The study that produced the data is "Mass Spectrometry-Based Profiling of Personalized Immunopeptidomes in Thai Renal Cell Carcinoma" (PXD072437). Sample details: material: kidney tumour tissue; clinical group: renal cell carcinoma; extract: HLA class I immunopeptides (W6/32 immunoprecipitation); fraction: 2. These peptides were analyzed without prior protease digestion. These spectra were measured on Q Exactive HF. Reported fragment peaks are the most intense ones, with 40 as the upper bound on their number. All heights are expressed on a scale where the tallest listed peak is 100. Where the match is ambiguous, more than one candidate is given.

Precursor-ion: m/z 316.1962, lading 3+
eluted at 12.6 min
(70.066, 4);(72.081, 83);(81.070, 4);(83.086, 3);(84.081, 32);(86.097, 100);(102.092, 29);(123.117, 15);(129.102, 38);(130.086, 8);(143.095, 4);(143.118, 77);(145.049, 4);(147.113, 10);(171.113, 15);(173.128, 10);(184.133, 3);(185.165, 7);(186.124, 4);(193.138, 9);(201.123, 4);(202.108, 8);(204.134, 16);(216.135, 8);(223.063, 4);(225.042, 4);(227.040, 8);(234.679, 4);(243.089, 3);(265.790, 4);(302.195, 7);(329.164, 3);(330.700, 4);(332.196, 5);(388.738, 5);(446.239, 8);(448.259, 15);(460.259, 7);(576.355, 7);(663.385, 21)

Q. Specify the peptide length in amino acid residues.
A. It has 9 residues.

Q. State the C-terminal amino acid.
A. Lysine, i.e. K.

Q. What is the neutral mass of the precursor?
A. Using (m/z − 1.00728) × 3, the mass is 945.567 Da.

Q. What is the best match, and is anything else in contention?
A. AVLSKMLGK
Probability correct: 0.99

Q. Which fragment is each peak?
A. imm L/I 86.097 | imm V 72.081 | a2 143.118 | y1-H2O 129.102 | imm K-NH3 84.081 | y6 663.385 | y2 204.134 | b2 171.113 | y4 448.259 | int LS-CO 173.128 | y1 147.113 | int SK 216.135 | y1-NH3 130.086 | y5 576.355 | int LSKM 460.259 | y6(2+) 332.196 | y7(2+) 388.738 | y2-H2O 186.124 | int LS 201.123

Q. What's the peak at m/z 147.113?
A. m/z 147.113 represents y1, namely the last residue (K), charge 1+.

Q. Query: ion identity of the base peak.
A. m/z 86.097 represents imm L/I, namely the immonium ion of leucine or isoleucine.